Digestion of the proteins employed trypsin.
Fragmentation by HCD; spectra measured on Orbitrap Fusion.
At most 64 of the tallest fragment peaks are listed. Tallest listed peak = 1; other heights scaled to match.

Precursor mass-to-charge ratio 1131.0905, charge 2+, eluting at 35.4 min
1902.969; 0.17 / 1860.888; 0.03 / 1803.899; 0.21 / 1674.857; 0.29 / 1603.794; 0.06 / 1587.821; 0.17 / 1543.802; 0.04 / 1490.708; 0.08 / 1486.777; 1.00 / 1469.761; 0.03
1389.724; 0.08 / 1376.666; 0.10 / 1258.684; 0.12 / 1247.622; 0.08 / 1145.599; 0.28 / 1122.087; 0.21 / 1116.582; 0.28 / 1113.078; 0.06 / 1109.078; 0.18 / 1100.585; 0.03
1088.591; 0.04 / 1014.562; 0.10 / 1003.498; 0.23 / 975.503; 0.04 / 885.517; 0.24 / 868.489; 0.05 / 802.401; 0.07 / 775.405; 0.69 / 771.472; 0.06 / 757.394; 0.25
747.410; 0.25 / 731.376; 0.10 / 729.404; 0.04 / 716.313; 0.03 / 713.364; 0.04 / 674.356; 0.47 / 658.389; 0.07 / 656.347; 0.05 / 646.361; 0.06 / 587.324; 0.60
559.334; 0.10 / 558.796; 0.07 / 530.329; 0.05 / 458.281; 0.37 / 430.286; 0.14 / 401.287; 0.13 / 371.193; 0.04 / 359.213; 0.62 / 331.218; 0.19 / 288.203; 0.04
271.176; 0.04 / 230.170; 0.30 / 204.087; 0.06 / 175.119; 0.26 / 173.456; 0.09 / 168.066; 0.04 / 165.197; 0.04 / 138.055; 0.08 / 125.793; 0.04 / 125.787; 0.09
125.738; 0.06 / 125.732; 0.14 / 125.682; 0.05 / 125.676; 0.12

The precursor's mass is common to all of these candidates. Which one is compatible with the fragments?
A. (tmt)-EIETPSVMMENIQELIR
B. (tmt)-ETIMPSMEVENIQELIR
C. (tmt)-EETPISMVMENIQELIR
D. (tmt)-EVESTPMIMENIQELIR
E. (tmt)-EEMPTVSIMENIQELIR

Final answer: D, (tmt)-EVESTPMIMENIQELIR.

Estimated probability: 0.99
Assignments: 175.12 y1 | 288.20 y2 | 401.29 y3 | 530.33 y4 | 658.39 y5 | 771.47 y6 | 885.52 y7 | 1014.56 y8 | 1145.60 y9 | 1258.68 y10 | 1389.72 y11 | 1486.78 y12 | 1587.82 y13 | 1674.86 y14 | 1803.90 y15 | 1902.97 y16 | 359.21 b1 | 458.28 b2 | 587.32 b3 | 674.36 b4 | 775.41 b5 | 1003.50 b7 | 1116.58 b8 | 1247.62 b9 | 1376.67 b10 | 1490.71 b11 | 1603.79 b12 | 1860.89 b14 | 271.18 y2-NH3 | 868.49 y7-NH3 | 1469.76 y12-NH3 | 656.35 b4-H2O | 757.39 b5-H2O | 331.22 a1 | 430.29 a2 | 559.33 a3 | 646.36 a4 | 747.41 a5 | 975.50 a7 | 1088.59 a8 | 1122.09 prec-H2O++ | 371.19 int. IQE | 716.31 int. PMIMEN | 230.17 tag ion